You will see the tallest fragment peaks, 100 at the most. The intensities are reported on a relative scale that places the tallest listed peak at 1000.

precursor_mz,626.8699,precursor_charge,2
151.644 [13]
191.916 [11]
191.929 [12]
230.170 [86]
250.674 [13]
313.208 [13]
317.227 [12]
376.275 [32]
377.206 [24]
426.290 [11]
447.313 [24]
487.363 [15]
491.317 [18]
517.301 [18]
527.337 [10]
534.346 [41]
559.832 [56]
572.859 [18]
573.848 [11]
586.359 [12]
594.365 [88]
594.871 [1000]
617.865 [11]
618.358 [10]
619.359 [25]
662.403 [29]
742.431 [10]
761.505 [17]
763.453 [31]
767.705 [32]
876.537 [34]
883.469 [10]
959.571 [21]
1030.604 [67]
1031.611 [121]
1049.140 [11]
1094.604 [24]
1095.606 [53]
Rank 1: (tmt)-M(ox)LTQSAK(tmt)
Confidence: 90%
Error: -0.8 ppm
Intensity explained: 66%
Bond coverage: 6 of 6
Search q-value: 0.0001
Protein's organism: Lacticaseibacillus rhamnosus
Measured neutral mass: 1251.725 Da
Stretches of unproven order: none
Marked peaks:
- 376.275: y(1)
- 447.313: y(2)
- 534.346: y(3)
- 662.403: y(4)
- 763.453: y(5)
- 876.537: y(6)
- 377.206: b(1)
- 426.290: b(2)-64
- 527.337: b(3)-64
- 742.431: b(5)-64
- 594.871: precursor-64(2+)
- 617.865: precursor-18(2+)
- 618.358: precursor-17(2+)
- 230.170: tag ion

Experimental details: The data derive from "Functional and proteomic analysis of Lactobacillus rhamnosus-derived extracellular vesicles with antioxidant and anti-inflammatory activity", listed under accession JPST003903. This sample is of Lacticaseibacillus rhamnosus origin. Conditions of this sample: strain: BS-Pro-8 (KCTC 15876BP); material: bacterial vesicles (extracellular vesicles and cell-derived vesicles, pooled); method: TMT 6-plex, nano-LC C18, Orbitrap Exploris 480; tmt channels: extracellular vesicles and cell-derived vesicles. The digest was prepared with trypsin. The method of fragmentation was HCD.